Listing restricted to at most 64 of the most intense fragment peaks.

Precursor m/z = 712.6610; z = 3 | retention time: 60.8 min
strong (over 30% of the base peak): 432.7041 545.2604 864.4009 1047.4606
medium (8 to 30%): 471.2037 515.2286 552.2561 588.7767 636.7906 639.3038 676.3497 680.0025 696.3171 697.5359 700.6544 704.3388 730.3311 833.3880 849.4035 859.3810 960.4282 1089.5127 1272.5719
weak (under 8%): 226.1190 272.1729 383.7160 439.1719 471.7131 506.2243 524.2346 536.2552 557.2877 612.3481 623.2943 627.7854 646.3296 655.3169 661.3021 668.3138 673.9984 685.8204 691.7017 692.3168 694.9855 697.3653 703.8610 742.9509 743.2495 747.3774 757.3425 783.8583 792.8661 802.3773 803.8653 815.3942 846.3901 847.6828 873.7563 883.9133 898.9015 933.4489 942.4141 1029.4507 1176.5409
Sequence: NPQMPQYTSPQPGSALS[Phospho]PR, high
Molecular formula: C88H139N26O32PS
Intensity explained: 67%
Bond coverage: 11 of 18
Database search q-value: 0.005
Protein: AT-rich interactive domain-containing protein 1A (Arid1a, A2BH40)
Residues: 757-775
Organism: Mus musculus
Order not shown by the fragments: N1-Q3, P5-Q6, P10-Q11, P12-S14, P18-R19
Marked peaks:
- 226.12: internal-PQ
- 272.17: y2
- 383.72: y8-H3PO4^2
- 432.70: y8^2
- 439.17: y3
- 471.20: b4
- 536.26: y10-H2O^2
- 545.26: y10^2
- 552.26: y4
- 588.78: y11^2
- 612.35: y6-H3PO4
- 623.29: y5
- 639.30: y12^2
- 680.00: precursor-H3PO4^3
- 692.32: y6-H2O
- 696.32: b6
- 833.39: y15^2
- 846.39: y8-H2O
- 859.38: b7
- 864.40: y8
- 898.90: y16^2
- 942.41: b8-H2O
- 960.43: b8
- 1029.45: b9-H2O
- 1047.46: b9
- 1089.51: y10
- 1176.54: y11
- 1272.57: b11

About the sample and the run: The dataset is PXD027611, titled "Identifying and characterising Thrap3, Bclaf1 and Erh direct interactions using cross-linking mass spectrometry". Origin (species): Mus musculus. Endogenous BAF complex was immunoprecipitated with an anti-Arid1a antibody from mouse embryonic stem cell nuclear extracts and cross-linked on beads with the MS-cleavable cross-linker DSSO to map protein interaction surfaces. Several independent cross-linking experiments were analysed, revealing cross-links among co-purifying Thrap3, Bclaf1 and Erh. Sample details: strain: mouse embryonic stem cells; material: nuclear extract; treatment: DSSO cross-linking; extract: anti-ARID1A immunoprecipitation, high-pH reversed-phase fractionated. Digestion was done with trypsin. Fragmentation by CID; spectra measured on Orbitrap Fusion Lumos.